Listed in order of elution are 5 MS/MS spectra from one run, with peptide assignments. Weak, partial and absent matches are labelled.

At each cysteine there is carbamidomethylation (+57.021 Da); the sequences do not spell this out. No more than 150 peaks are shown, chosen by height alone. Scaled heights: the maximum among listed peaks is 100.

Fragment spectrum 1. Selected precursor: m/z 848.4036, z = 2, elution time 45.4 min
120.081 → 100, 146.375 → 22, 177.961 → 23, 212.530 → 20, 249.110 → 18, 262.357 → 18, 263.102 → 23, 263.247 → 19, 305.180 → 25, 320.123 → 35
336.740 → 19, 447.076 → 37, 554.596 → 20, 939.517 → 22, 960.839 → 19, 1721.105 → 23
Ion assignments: no assignments
Peptide: unassigned

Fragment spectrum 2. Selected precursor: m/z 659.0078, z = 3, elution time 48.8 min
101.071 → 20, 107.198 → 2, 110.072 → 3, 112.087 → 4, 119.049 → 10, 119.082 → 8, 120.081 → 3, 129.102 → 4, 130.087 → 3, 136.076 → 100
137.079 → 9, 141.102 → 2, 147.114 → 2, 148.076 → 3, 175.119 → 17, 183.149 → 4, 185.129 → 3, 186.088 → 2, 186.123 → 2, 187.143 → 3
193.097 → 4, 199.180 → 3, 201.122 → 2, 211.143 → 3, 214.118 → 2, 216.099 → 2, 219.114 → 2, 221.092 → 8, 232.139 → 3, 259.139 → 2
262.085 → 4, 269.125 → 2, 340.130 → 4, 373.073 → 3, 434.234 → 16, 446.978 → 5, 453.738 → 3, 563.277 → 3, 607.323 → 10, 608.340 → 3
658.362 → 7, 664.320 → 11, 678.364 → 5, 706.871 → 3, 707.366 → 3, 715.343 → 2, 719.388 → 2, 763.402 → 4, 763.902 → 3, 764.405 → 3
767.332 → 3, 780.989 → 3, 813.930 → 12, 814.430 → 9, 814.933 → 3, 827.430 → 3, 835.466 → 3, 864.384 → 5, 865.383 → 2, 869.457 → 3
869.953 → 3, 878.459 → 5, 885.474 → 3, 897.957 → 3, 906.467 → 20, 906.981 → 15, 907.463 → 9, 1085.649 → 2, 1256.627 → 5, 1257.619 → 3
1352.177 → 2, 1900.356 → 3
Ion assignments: no assignments
Peptide: unidentified

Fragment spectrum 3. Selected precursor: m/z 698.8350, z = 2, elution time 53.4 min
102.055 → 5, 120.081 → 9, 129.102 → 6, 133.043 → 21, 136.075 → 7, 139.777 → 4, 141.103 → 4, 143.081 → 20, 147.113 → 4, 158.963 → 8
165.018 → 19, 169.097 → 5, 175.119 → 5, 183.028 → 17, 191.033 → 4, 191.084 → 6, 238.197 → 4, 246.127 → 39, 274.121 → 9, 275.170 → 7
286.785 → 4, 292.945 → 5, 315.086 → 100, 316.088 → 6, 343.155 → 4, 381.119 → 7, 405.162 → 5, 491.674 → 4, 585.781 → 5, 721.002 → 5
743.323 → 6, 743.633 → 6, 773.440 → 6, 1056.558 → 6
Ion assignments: no assignments
Peptide: no peptide assigned

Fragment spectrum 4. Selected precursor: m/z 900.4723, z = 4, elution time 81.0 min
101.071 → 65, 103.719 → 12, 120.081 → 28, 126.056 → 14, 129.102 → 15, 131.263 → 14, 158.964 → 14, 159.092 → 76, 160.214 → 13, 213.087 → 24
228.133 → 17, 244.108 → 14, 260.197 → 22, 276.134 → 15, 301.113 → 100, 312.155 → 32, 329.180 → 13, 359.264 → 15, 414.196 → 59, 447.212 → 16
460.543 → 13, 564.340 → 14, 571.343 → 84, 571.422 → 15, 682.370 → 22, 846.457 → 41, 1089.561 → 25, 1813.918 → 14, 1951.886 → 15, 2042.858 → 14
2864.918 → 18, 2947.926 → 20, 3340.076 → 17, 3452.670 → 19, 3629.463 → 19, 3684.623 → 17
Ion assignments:
y2+ +LK	260.197
y3+ +V	359.264
y5+ +PD	571.343
y9+	1089.561
b3+ +GDQ	301.113
b4+ +L	414.196
y1-H2O+	129.102
y6-NH3+	682.370
internal PD	213.087
internal LN	228.133
internal GW	244.108
internal FQ	276.134
internal PDV	312.155
imm(Q)	101.071
imm(F)	120.081
imm(W)	159.092
Peptide: GDQLILNLNNISSDRIQLMNSGIGWFQPDVLK
Probability: 0.60
Runners-up: n/a

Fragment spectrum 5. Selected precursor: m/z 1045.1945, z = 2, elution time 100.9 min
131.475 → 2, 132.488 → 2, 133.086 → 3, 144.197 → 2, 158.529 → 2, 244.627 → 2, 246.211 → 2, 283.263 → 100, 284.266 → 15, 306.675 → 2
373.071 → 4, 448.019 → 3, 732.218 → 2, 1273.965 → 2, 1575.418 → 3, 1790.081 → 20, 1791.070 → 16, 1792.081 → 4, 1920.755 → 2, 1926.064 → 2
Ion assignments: no assignments
Peptide: no peptide assigned

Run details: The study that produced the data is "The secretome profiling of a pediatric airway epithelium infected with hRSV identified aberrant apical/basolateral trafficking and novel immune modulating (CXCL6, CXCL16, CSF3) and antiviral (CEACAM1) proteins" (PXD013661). Species of origin: Homo sapiens. Conditions of this sample: material: well-differentiated pediatric bronchial epithelial cell culture secretome; time: 96 hours post-infection. Digestion protease: trypsin. The instrument was Q Exactive, and the fragmentation method was HCD.